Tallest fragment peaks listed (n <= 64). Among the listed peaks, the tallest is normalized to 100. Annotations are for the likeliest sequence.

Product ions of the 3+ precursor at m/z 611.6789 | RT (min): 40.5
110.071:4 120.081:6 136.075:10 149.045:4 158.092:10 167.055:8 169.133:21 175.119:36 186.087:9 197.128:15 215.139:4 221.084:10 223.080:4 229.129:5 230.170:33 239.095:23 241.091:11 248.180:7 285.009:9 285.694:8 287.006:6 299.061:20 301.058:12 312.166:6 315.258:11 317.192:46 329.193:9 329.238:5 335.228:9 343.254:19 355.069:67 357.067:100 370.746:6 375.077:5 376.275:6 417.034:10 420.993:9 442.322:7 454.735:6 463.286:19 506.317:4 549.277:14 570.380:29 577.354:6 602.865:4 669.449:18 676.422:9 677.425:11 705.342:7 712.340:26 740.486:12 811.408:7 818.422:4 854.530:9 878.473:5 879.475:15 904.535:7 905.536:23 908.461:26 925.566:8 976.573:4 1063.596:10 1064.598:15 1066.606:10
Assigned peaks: 175.119 -> y1 +R, 329.193 -> y3 +PG, 549.277 -> y5 +GY, 712.340 -> y6 +Y, 811.408 -> y7 +V, 908.461 -> y8 +P, 454.735 -> y8 2+, 329.238 -> b1 +(tmt)-V, 442.322 -> b2 +L, 570.380 -> b3 +Q, 669.449 -> b4 +V, 740.486 -> b5 +A, 854.530 -> b6 +N, 925.566 -> b7 +A, 158.092 -> y1-NH3, 312.166 -> y3-NH3, 136.075 -> Y immonium, 230.170 -> tag ion
Top hit: (tmt)-VLQVANAPVYGYPGR
How sure: 0.99
Mods: a TMT 6/10/11-plex tag on the N-terminus
Formula: C82[13C]4H134N21[15N]O22
Precursor mass error: +0.1 ppm
Share of listed intensity explained: 30%
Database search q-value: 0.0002
Observed mass: 1832.015 Da
Residues whose order the peaks leave open: G11-Y12, P13-G14
Probable co-eluting peptide: (tmt)-IYAVIDAAR [z=2] - 317.192 -> y3, 506.317 -> b2, 577.354 -> b3, 676.422 -> b4, 878.473 -> y8, 904.535 -> b6

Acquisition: Origin (species): Oceanidesulfovibrio marinus. Experimental condition: run type: fraction series; strain: CS1; material: cells. Protease used: trypsin. The fragmentation method was HCD, and the measurements were made on Q Exactive Plus.